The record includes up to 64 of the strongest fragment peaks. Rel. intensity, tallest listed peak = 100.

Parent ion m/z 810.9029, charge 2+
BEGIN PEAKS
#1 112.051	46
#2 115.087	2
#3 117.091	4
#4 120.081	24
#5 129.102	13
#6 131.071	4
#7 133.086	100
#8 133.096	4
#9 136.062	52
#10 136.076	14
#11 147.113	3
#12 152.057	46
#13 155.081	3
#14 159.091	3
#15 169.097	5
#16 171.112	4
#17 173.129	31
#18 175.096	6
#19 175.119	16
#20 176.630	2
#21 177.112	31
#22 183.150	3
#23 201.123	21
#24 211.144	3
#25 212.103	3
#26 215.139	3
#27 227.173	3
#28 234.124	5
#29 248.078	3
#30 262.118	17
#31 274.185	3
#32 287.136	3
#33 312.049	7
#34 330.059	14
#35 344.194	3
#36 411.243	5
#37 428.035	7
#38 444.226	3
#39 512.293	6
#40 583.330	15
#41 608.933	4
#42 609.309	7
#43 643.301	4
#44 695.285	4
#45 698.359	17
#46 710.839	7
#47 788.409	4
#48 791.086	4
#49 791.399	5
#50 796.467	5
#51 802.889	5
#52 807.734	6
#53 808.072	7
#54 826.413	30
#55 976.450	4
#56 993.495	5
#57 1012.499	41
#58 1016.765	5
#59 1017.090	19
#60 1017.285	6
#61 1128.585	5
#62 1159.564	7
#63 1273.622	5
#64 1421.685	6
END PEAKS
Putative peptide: TVFNFWQDATHVR [secure, 99%]
Mods: none; Elemental formula: C75H105N21O20; Theoretical neutral mass: 1619.7845 Da; Share of listed intensity explained: 32%; Cleavages seen: 11 of 12; Organism: Caulobacter vibrioides; Order not shown by the fragments: T1-V2
Assignments: 1012.499 y8, 173.129 a2, 826.413 y7, 120.081 imm F, 201.123 b2, 698.359 y6, 175.119 y1, 583.330 y5, 609.309 b5, 710.839 y11²⁺, 1159.564 y9, 512.293 y4, 411.243 y3, 1273.622 y10, 159.091 imm W, 444.226 b4-H2O, 274.185 y2

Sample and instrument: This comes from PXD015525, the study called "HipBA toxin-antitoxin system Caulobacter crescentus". The sample derives from Caulobacter vibrioides NA1000. Experimental condition: strain: NA1000; material: cells; genotype: wild type; time: exponential phase; medium: PYE; extract: SCX fraction, IMAC phosphopeptide enrichment. Cleavage enzyme: trypsin. Setup: Q Exactive, HCD.